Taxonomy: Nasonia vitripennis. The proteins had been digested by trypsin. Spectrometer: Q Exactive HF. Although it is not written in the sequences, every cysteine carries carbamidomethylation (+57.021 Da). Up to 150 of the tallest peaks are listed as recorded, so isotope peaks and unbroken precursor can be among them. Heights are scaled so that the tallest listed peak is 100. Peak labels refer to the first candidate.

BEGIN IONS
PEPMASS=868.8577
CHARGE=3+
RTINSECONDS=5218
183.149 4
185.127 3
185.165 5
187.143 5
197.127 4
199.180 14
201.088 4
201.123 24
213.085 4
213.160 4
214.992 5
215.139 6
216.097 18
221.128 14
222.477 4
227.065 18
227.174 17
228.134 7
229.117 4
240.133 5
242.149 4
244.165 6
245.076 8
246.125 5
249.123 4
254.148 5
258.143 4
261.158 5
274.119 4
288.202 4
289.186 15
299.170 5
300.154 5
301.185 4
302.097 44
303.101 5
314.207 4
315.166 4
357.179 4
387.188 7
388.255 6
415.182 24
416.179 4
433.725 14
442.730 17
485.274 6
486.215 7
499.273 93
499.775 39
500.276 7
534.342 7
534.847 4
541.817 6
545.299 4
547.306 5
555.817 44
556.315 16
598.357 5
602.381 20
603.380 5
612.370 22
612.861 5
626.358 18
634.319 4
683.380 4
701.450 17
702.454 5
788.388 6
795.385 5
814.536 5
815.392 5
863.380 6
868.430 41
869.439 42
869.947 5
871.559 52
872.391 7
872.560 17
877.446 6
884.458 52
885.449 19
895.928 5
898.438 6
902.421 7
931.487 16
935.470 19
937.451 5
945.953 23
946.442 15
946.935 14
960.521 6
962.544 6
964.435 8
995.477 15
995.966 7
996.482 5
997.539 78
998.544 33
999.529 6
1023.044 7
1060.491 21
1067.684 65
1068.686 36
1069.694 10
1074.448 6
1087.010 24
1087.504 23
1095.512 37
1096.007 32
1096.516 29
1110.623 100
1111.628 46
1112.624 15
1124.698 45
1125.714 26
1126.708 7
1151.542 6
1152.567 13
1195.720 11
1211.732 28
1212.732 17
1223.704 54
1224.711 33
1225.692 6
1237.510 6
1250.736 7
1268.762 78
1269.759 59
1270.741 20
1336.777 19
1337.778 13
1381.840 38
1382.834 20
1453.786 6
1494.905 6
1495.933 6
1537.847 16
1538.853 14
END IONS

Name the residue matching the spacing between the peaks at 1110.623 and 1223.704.
Spacing 113.081 -> leucine or isoleucine (L/I), residue mass 113.084.

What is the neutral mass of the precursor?
Applying (m/z − 1.00728) × 3 yields 2603.551 Da.

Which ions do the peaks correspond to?
289.19 (y3 +AAK); 388.26 (y4 +V); 602.38 (y6 +TL); 701.45 (y7 +V); 814.54 (y8 +L); 871.56 (y9 +G); 1067.68 (y11 +PV); 534.34 (y11++); 1124.70 (y12 +G); 1211.73 (y13 +S); 1268.76 (y14 +G); 1381.84 (y15 +L); 1494.91 (y16 +I); 626.36 (b6); 683.38 (b7 +G); 884.46 (b9 +SN); 442.73 (b9++); 997.54 (b10 +L); 499.27 (b10++); 1110.62 (b11 +L); 555.82 (b11++); 1223.70 (b12 +I); 1336.78 (b13 +L); 1537.85 (b16 +GSG); 201.12 (y2-NH3); 1250.74 (y14-H2O); 433.73 (b9-H2O++); 547.31 (b11-NH3++); 185.17 (internal LV-CO); 187.14 (internal TL-CO); 197.13 (internal PV); 199.18 (internal LL-CO); 201.09 (internal AE); 213.16 (internal LV); 215.14 (internal TL); 227.17 (internal LL); 228.13 (internal NL); 229.12 (internal EV); 240.13 (internal IGS-H2O); 242.15 (internal VAA); 254.15 (internal GPV); 258.14 (internal IGS); 300.15 (internal AEV); 314.21 (internal LVT); 315.17 (internal SNL); 499.78 (b10++ iso1); 500.28 (b10++ iso2); 534.85 (y11++ iso1); 556.32 (b11++ iso1); 603.38 (y6 iso1); 702.45 (y7 iso1); 872.56 (y9 iso1); 998.54 (b10 iso1); 1068.69 (y11 iso1); 1069.69 (y11 iso2); 1111.63 (b11 iso1); 1112.62 (b11 iso2); 1212.73 (y13 iso1); 1224.71 (b12 iso1); 1269.76 (y14 iso1); 1337.78 (b13 iso1); 1382.83 (y15 iso1); 1538.85 (b16 iso1)

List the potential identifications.
1) RAEVGIGSNLLILGSGPVGLVTLVAAK, probability 99%